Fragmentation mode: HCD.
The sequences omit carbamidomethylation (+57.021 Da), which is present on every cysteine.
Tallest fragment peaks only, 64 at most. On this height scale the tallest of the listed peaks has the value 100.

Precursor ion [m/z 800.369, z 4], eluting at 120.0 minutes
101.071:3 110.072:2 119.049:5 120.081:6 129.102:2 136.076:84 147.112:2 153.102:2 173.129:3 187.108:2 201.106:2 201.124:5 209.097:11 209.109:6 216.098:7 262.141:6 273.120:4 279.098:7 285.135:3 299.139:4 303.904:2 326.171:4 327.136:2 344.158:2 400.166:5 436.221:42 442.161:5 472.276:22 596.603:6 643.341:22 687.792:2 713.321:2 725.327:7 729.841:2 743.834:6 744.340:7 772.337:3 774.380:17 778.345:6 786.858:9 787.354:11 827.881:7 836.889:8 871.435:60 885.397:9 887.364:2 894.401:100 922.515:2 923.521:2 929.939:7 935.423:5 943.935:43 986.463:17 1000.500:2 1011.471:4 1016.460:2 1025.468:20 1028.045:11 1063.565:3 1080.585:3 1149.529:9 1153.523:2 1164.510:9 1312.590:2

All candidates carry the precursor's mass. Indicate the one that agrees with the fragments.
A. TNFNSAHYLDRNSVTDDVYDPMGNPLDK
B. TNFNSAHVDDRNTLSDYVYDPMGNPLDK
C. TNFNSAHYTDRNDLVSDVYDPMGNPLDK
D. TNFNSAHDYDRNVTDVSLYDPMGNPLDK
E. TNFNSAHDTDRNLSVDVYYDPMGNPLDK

E (TNFNSAHDTDRNLSVDVYYDPMGNPLDK). Totals of matched b and y ions: 13 for A, 16 for B, 13 for C, 14 for D and 21 for E.

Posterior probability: 0.99
Ion assignments: 110.072: H immonium, 120.081: F immonium, 129.102: y_1-H2O, 136.076: Y immonium, 147.112: y_1, 173.129: internal LS-CO, 187.108: internal SV, 201.124: internal LS, 216.098: b_2, 262.141: y_2, 273.120: internal NSA, 279.098: internal YD, 299.139: internal YY-CO, 326.171: internal PLD, 327.136: internal YY, 400.166: internal PMGN, 436.221: y_8 2+, 442.161: internal YYD, 472.276: y_4, 596.603: b_16 3+, 643.341: y_6, 743.834: b_13 2+, 744.340: a_7, 772.337: b_7, 774.380: y_7, 778.345: b_14-H2O 2+, 787.354: b_14 2+, 827.881: b_15-H2O 2+, 836.889: b_15 2+, 871.435: y_8, 885.397: b_16-H2O 2+, 887.364: b_8, 894.401: b_16 2+, 935.423: b_17-NH3 2+, 943.935: b_17 2+, 986.463: y_9, 1016.460: b_18-H2O 2+, 1025.468: b_18 2+, 1149.529: y_10, 1164.510: b_20 2+, 1312.590: y_11